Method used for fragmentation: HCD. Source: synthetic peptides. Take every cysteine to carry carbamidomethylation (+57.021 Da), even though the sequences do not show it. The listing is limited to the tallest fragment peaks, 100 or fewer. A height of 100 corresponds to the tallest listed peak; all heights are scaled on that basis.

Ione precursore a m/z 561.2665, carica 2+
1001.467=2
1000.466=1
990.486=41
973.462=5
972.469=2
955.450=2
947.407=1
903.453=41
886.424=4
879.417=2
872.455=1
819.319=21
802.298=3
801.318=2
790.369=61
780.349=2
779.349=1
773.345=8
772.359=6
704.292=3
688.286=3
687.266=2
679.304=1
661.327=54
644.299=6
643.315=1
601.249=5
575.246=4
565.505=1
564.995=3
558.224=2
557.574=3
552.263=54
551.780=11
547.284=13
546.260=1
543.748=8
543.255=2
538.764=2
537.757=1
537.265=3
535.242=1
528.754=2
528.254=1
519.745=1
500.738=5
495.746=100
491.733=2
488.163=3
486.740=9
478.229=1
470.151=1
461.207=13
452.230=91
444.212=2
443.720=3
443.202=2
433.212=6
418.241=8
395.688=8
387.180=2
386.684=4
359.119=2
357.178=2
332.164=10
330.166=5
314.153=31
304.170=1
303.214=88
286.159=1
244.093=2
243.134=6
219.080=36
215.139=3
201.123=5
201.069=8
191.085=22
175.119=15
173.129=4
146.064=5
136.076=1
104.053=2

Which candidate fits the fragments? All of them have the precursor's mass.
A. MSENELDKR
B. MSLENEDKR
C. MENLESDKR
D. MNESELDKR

MSLENEDKR, candidate B. Per candidate, the matched b and y ions number 11 for A, 18 for B, 8 for C and 8 for D.

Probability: 0.99
Peak labels: 495.746 y8 2+; 452.230 y7 2+; 303.214 y2; 790.369 y6; 661.327 y5; 552.263 prec-H2O 2+; 990.486 y8; 903.453 y7; 219.080 b2; 314.153 b3-H2O; 191.085 a2; 819.319 b7; 175.119 y1; 461.207 b4; 547.284 y4; 332.164 b3; 486.740 y8-H2O 2+; 201.069 b2-H2O; 418.241 y3; 773.345 y6-NH3; 395.688 y6 2+; 772.359 y6-H2O; 243.134 internal LE; 433.212 a4; 644.299 y5-NH3; 973.462 y8-NH3; 330.166 internal SLE; 201.123 internal SL; 886.424 y7-NH3; 173.129 internal SL-CO; 575.246 b5; 386.684 y6-H2O 2+; 443.720 y7-NH3 2+; 704.292 b6; 215.139 internal LE-CO; 488.163 internal ENED; 802.298 b7-NH3; 104.053 imm. M; 687.266 b6-NH3; 359.119 internal NED; 972.469 y8-H2O; 558.224 b5-NH3; 444.212 internal SLEN; 357.178 internal LEN; 244.093 internal EN; 947.407 b8; 304.170 a3; 643.315 y5-H2O